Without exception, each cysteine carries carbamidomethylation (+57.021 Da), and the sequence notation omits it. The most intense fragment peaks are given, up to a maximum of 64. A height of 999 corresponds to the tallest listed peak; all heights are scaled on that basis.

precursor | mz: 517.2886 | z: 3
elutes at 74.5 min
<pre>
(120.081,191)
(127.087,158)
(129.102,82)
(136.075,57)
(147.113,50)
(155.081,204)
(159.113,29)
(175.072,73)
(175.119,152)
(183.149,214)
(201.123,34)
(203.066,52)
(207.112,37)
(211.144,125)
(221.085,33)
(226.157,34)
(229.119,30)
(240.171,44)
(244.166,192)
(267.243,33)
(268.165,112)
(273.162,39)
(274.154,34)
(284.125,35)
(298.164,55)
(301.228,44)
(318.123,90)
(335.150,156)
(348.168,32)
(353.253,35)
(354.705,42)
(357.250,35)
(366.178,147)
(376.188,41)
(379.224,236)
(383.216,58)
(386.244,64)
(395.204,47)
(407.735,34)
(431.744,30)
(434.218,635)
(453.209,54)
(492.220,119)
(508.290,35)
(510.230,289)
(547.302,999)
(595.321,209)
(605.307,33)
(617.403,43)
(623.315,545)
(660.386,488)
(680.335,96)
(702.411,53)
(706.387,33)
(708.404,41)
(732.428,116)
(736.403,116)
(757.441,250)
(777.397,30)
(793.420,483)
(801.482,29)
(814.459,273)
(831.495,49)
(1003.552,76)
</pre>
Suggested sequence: DIHSGLIGPLLVCR
Est. probability: 0.99
PTMs: only the fixed ones
Elemental formula: C68H116N20O19S
Error: -0.4 ppm
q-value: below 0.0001
From protein: ferroxidase (f5, A0A8C4P120)
Protein positions: 1506-1519
Species: Dicentrarchus labrax
Measured neutral mass: 1548.844 Da
Order not fixed by the main ion series: D1-I2
Peak annotations:
- GP-CO internal, 127.087
- GP internal, 155.081
- y1, 175.119
- PL-CO internal, 183.149
- a2, 201.123
- PL internal, 211.144
- b2, 229.119
- IGP internal, 268.165
- y4++, 274.154
- y2-NH3, 318.123
- y2, 335.150
- b3-H2O, 348.168
- b3, 366.178
- y6++, 379.224
- IHSG internal, 395.204
- y7++, 407.735
- y3, 434.218
- b4, 453.209
- b5-H2O, 492.220
- b5, 510.230
- y4, 547.302
- a6, 595.321
- b6-H2O, 605.307
- b6, 623.315
- y5, 660.386
- a7, 708.404
- b7, 736.403
- y6, 757.441
- b8, 793.420
- y7, 814.459
- b10, 1003.552

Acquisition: Sampled organism(s): Dicentrarchus labrax. Experimental condition: material: blood serum. The digest was prepared with trypsin. The experiment used Orbitrap Exploris 480 as its mass spectrometer.